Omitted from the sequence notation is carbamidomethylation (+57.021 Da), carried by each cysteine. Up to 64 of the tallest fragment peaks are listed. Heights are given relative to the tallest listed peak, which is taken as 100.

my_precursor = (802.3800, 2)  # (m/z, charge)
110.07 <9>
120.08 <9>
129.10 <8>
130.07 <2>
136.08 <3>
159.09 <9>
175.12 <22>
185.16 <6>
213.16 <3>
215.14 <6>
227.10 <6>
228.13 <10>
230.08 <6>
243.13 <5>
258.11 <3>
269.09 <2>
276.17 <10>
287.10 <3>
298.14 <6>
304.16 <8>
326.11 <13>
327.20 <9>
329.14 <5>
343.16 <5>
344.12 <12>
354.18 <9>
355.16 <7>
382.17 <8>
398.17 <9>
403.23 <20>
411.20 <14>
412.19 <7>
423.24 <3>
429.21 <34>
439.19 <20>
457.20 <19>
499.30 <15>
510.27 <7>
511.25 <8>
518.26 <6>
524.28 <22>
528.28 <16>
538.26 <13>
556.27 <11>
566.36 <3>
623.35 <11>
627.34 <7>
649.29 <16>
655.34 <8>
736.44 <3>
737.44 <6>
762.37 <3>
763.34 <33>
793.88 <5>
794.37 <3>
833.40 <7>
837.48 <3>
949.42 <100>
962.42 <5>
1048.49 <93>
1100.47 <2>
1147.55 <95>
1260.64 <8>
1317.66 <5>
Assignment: GGDGGIVVWNMDVER 99%
Modifications: none; Elemental formula: C68H106N20O23S; Monoisotopic mass: 1602.7460 Da; Neutral mass: 1602.745 Da; Residues the ladder does not order: G1-D3
Peak annotations: 159.09 [immonium W]; 175.12 [y1+]; 185.16 [int(IV-CO)]; 213.16 [int(IV)]; 228.13 [int(GGI)]; 230.08 [b3+]; 269.09 [b4-H2O+]; 287.10 [b4+]; 304.16 [y2+]; 326.11 [b5-H2O+]; 327.20 [int(GGIV)]; 343.16 [int(DGGI)]; 344.12 [b5+]; 403.23 [y3+]; 429.21 [a6+]; 439.19 [b6-H2O+]; 457.20 [b6+]; 518.26 [y4+]; 528.28 [a7+]; 538.26 [b7-H2O+]; 556.27 [b7+]; 627.34 [a8+]; 649.29 [y5+]; 655.34 [b8+]; 763.34 [y6+]; 949.42 [y7+]; 1048.49 [y8+]; 1147.55 [y9+]; 1260.64 [y10+]; 1317.66 [y11+]

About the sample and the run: Taxon: Homo sapiens. Fragmentation was carried out by HCD.